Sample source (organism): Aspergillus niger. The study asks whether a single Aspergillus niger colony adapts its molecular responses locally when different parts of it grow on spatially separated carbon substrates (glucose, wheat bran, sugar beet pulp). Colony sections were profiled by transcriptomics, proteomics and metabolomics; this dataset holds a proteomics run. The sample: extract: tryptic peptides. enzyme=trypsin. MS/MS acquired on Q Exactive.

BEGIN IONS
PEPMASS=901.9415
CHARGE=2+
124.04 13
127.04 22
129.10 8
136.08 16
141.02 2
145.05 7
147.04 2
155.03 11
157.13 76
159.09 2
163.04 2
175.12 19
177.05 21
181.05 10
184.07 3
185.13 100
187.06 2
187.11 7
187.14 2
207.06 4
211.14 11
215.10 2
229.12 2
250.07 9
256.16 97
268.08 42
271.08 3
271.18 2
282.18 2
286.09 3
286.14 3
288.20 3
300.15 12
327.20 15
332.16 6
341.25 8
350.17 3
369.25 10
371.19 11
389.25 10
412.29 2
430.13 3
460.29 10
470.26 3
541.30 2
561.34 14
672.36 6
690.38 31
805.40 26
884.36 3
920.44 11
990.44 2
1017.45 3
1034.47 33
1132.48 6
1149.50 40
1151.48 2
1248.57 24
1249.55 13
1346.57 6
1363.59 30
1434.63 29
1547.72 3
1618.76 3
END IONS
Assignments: 175.12: y1, 288.20: y2, 389.25: y3, 460.29: y4, 561.34: y5, 690.38: y6, 805.40: y7, 920.44: y8, 1034.47: y9, 1149.50: y10, 1248.57: y11, 1363.59: y12, 1434.63: y13, 1547.72: y14, 185.13: b2, 256.16: b3, 369.25: b4, 271.18: y2-NH3, 672.36: y6-H2O, 1017.45: y9-NH3, 1132.48: y10-NH3, 1346.57: y12-NH3, 157.13: a2, 341.25: a4, 187.11: int. DV-CO, 215.10: int. DV, 286.14: int. ADV, 300.15: int. LAD, 371.19: int. ALAD
Suggested sequence: AIALADVDNDDETATLR (0.99)
Mods: none
Calculated mass: 1801.8694 Da
Share of listed intensity explained: 71%
Bond coverage: 15 of 16
Neutral mass: 1801.868 Da